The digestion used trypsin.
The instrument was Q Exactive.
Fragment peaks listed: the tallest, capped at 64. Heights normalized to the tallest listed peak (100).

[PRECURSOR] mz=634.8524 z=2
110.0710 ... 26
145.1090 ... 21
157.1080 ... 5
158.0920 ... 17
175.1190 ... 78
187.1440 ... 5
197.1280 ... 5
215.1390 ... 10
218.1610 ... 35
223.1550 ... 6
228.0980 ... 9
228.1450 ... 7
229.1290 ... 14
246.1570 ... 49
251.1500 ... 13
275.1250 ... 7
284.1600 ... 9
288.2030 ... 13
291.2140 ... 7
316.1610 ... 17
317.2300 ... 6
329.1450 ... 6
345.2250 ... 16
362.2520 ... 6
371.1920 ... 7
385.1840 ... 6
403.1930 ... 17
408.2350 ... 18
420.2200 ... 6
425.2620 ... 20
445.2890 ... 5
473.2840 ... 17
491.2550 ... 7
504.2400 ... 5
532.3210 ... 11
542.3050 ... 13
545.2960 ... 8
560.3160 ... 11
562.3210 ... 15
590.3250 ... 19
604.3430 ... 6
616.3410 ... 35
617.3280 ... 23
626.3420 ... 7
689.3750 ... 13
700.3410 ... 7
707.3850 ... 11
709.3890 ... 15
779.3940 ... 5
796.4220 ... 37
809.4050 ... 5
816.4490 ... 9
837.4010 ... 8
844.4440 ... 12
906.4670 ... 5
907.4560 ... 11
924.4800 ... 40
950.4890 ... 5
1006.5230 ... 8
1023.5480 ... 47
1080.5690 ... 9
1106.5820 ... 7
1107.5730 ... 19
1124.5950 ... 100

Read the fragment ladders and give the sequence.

Precursor m/z 634.8524, charge 2+, neutral mass 1267.690 Da.

y ladder as read from the C-terminus, with water plus a proton (19.018) as the base:
y1 175.1190: +156.1012 = R
y2 288.2030: +113.0840 = L/I
y3 425.2620: +137.0590 = H
y4 562.3210: +137.0590 = H
y5 709.3890: +147.0680 = F
y6 796.4220: +87.0330 = S
y7 924.4800: +128.0580 = Q
y8 1023.5480: +99.0680 = V
MH+ minus the last y ion: 245.15 = T with the terminal +144.10

b ladder as read from the N-terminus, with a proton (1.007) as the base:
b1 246.1570: +245.1497 = T with the terminal +144.10
b2 345.2250: +99.0680 = V
b3 473.2840: +128.0590 = Q
b4 560.3160: +87.0320 = S
b5 707.3850: +147.0690 = F
b6 844.4440: +137.0590 = H
From the final b ion to the full peptide (MH+, water subtracted): 406.24 = an unread stretch

For the matched peptide, (itraq4)-TVQSFHHLR, the calculated mass is 1267.691 Da. These steps cannot tell L from I.

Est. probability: 99%
Peak assignments: 175.1190 is y1, 246.1570 is b1, 1023.5480 is y8, 924.4800 is y7, 796.4220 is y6, 218.1610 is a1, 110.0710 is Imm-H, 145.1090 is whole tag, 425.2620 is y3, 408.2350 is y3-NH3, 473.2840 is b3, 158.0920 is y1-NH3, 345.2250 is b2, 562.3210 is y4, 709.3890 is y5, 542.3050 is b4-H2O, 288.2030 is y2, 251.1500 is HL internal, 689.3750 is b5-H2O, 844.4440 is b6, 532.3210 is a4, 560.3160 is b4, 707.3850 is b5, 907.4560 is y7-NH3, 816.4490 is a6, 1006.5230 is y8-NH3, 545.2960 is y4-NH3, 626.3420 is prec-NH3++, 275.1250 is HH internal, 491.2550 is b7++, 223.1550 is HL-CO internal, 317.2300 is a2, 906.4670 is y7-H2O, 445.2890 is a3, 157.1080 is y1-H2O, 779.3940 is y6-NH3